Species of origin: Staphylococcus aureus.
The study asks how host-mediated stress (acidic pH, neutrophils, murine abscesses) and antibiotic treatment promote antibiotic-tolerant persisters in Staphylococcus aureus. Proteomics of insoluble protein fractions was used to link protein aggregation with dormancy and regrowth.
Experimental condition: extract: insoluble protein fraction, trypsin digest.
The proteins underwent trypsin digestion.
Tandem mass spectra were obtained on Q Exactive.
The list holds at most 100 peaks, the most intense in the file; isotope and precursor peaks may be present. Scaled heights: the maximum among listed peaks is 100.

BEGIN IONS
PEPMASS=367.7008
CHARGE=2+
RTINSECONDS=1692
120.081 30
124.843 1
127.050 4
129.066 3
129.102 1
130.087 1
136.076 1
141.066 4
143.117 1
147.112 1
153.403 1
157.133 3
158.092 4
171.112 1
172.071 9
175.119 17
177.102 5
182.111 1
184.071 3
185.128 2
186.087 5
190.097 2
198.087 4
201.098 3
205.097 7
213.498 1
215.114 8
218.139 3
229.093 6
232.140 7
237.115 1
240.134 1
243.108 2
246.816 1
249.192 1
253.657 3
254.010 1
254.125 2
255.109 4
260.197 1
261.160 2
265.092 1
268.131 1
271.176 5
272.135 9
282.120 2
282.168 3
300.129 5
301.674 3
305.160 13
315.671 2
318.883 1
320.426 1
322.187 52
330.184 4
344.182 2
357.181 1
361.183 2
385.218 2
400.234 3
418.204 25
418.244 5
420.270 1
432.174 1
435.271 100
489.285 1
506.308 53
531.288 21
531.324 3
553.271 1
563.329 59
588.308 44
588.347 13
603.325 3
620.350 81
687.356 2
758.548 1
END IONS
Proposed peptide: GGGGALFR - very strong, 99%
Mods: none; Elemental formula: C32H51N11O9; Calculated monoisotopic mass: 733.3871 Da; Error: -0.1 ppm; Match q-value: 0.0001; Species: Staphylococcus aureus
Peak identities: 435.27 is y3; 620.35 is y6; 563.33 is y5; 506.31 is y4; 322.19 is y2; 120.08 is imm F; 175.12 is y1; 305.16 is y2-NH3; 172.07 is b3; 272.14 is a5; 229.09 is b4; 186.09 is GGA internal; 300.13 is b5; 418.24 is y3-NH3; 158.09 is y1-NH3; 282.17 is y5(2+); 201.10 is a4; 157.13 is AL-CO internal; 253.66 is y4(2+); 129.07 is GA internal; 603.33 is y6-NH3; 282.12 is b5-H2O; 243.11 is GGGA internal; 185.13 is AL internal; 261.16 is LF internal; 489.29 is y4-NH3